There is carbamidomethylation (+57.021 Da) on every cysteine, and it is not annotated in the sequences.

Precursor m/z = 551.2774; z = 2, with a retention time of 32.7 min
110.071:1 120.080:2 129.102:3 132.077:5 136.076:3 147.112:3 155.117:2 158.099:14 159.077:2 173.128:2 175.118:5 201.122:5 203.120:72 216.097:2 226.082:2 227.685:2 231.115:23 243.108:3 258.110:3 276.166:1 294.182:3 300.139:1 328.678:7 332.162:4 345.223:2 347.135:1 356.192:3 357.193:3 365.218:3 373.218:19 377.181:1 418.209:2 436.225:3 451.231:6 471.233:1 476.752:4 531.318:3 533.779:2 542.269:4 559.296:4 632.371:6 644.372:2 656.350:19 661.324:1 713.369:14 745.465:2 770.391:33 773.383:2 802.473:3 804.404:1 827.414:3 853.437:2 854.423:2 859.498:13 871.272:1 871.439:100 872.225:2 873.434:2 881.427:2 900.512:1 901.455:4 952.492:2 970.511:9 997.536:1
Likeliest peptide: MVTGGPWPTR (99%)
Chemical formula: C49H76N14O13S | Theoretical neutral mass: 1100.5437 Da | Cleavages seen: 9 of 9 | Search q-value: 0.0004
Assignments:
110.071 1 ?
120.080 2 ?
129.102 3 ?
132.077 5 ?
136.076 3 ?
147.112 3 ?
155.117 2 ?
158.099 14 ?
159.077 2 int TG
173.128 2 int VT-CO
175.118 5 y1
201.122 5 int VT
203.120 72 a2
216.097 2 int TGG
226.082 2 ?
227.685 2 ?
231.115 23 b2
243.108 3 ?
258.110 3 ?
276.166 1 y2
294.182 3 ?
300.139 1 ?
328.678 7 y5^2+
332.162 4 b3
345.223 2 ?
347.135 1 ?
356.192 3 y3-NH3
357.193 3 ?
365.218 3 ?
373.218 19 y3
377.181 1 ?
418.209 2 ?
436.225 3 y8^2+
451.231 6 ?
471.233 1 ?
476.752 4 y9-H2O^2+
531.318 3 ?
533.779 2 ?
542.269 4 precursor-H2O^2+
559.296 4 y4
632.371 6 ?
644.372 2 ?
656.350 19 y5
661.324 1 ?
713.369 14 y6
745.465 2 ?
770.391 33 y7
773.383 2 ?
802.473 3 ?
804.404 1 ?
827.414 3 ?
853.437 2 y8-H2O
854.423 2 ?
859.498 13 ?
871.272 1 ?
871.439 100 y8
872.225 2 ?
873.434 2 ?
881.427 2 ?
900.512 1 ?
901.455 4 ?
952.492 2 y9-H2O
970.511 9 y9
997.536 1 ?

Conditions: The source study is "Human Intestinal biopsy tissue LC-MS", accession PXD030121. The sample comes from Homo sapiens. Sample conditions: material: colon biopsy tissue; clinical group: severe ulcerative colitis; treatment: none (no infliximab history). Proteolytic enzyme: trypsin. Fragmentation was carried out by HCD, with Orbitrap Exploris 480 as the instrument.